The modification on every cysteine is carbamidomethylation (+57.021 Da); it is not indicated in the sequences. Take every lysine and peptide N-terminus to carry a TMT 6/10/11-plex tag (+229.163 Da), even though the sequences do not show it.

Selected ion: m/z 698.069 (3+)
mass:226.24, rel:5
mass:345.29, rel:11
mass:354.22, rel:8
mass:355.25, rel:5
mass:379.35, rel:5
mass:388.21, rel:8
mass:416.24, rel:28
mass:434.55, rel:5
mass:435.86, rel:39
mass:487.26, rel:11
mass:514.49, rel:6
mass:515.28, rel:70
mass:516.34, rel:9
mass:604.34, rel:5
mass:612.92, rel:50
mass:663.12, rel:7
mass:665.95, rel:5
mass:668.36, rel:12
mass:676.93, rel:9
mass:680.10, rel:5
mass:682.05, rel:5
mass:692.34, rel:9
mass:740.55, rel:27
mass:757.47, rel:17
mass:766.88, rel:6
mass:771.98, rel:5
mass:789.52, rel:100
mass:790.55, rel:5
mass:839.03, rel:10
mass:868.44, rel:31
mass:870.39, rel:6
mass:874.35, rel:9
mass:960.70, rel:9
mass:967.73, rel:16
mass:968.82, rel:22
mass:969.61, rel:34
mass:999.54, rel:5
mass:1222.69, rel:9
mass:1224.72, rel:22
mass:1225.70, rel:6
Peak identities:
mz,ion
757.47,y_4
379.35,y_4(2+)
435.86,y_5(2+) +L
999.54,y_6 +E
1224.72,y_9 +PGA
612.92,y_9(2+)
676.93,y_10(2+) +Q
789.52,y_12(2+) +PQ
839.03,y_13(2+) +V
874.35,y_14(2+) +A
345.29,b_1 +D
416.24,b_2 +A
515.28,b_3 +V
868.44,b_6 +PQQ
1222.69,b_10
514.49,y_2-H2O
771.98,b_13-H2O(2+)
388.21,a_2
487.26,a_3
740.55,b_5 or y_4-NH3
692.34,precursor-H2O(3+)
516.34,b_3 iso1
1225.70,y_9 iso1
First choice: DAVPQQPGAELPQKR (0.99)
PTMs: only the fixed ones
Protein match: S-adenosylmethionine-dependent methyltransferase (PAPYR_994, A0ABQ8UTB0)
Position in protein: 145-159
Organism: Paratrimastix pyriformis
Observed mass: 2091.185 Da
Order not shown by the fragments: P4-Q5, P7-A9, P12-R15

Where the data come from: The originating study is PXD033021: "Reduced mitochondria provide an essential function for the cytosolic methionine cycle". The sample was taken from Paratrimastix pyriformis. Sample conditions: material: cells; tmt channels: differential centrifugation subcellular fractions (LOPIT). Digestion was done with trypsin. Recorded with CID fragmentation (instrument: Orbitrap Fusion). Fragments were measured at unit resolution, so match them within 0.5 m/z.